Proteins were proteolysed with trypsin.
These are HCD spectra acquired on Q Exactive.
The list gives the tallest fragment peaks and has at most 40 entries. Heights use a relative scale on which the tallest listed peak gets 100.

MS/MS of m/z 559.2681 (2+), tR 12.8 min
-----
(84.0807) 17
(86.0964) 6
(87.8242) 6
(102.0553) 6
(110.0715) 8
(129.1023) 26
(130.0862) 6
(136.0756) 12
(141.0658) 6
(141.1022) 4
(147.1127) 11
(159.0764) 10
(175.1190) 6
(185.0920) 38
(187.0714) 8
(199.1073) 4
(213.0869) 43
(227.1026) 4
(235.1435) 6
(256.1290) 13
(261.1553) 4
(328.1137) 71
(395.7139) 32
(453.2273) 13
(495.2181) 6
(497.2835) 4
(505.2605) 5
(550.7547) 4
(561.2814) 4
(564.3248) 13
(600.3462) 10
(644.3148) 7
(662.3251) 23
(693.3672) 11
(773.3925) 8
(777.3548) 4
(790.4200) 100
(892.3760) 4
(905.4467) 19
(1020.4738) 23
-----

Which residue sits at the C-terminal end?
Residue: lysine (K).

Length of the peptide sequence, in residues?
Its length is 9 residues.

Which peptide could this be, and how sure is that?
1. PDDPENFRK, very high, 99%

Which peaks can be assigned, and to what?
790.4200 y6, 328.1137 b3, 213.0869 b2, 185.0920 a2, 395.7139 y6^2, 129.1023 y1-18, 1020.4738 y8, 905.4467 y7, 84.0807 immonium K-17, 453.2273 y7^2, 564.3248 y4, 693.3672 y5, 147.1127 y1, 773.3925 y6-17, 644.3148 int PENFR, 130.0862 y1-17, 102.0553 immonium E, 550.7547 precursor-17^2, 199.1073 int PE-28, 227.1026 int PE

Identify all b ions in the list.
b2 and b3.

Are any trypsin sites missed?
Missed after R8; count 1.